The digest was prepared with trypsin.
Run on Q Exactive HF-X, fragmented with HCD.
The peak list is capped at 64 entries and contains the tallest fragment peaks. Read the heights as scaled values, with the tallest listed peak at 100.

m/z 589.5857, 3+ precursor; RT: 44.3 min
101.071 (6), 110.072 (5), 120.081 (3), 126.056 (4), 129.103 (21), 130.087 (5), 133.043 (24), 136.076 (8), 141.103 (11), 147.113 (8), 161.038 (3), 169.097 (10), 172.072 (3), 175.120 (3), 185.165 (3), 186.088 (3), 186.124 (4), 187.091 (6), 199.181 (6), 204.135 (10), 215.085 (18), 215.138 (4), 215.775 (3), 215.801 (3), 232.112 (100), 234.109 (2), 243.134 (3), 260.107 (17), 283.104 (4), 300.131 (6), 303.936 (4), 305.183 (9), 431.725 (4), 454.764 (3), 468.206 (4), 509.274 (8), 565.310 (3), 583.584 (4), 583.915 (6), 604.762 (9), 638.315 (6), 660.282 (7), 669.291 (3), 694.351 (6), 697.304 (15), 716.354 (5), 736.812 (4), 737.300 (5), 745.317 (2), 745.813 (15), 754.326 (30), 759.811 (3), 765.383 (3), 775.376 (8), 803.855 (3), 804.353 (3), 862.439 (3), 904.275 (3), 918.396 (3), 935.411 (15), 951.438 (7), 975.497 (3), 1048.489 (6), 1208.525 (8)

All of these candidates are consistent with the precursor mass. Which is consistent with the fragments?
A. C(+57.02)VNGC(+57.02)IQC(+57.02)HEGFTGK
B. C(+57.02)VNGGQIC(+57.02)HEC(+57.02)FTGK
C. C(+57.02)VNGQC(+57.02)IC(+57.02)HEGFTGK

The answer is C.

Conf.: firm
Identified fragments:
* 147.113 = y1
* 204.135 = y2
* 305.183 = y3
* 509.274 = y5
* 638.315 = y6
* 775.376 = y7
* 935.411 = y8
* 468.206 = y8(2+)
* 1048.489 = y9
* 1208.525 = y10
* 604.762 = y10(2+)
* 697.304 = y12(2+)
* 754.326 = y13(2+)
* 803.855 = y14(2+)
* 260.107 = b2
* 129.103 = y1-H2O
* 130.087 = y1-NH3
* 186.124 = y2-H2O
* 660.282 = y11-NH3(2+)
* 745.317 = y13-H2O(2+)
* 745.813 = y13-NH3(2+)
* 133.043 = a1
* 232.112 = a2
* 583.584 = precursor-H2O(3+)
* 583.915 = precursor-NH3(3+)
* 172.072 = internal NG
* 186.088 = internal GQ
* 300.131 = internal NGQ
* 101.071 = immonium Q
* 110.072 = immonium H
* 120.081 = immonium F
* 804.353 = y14(2+) M+1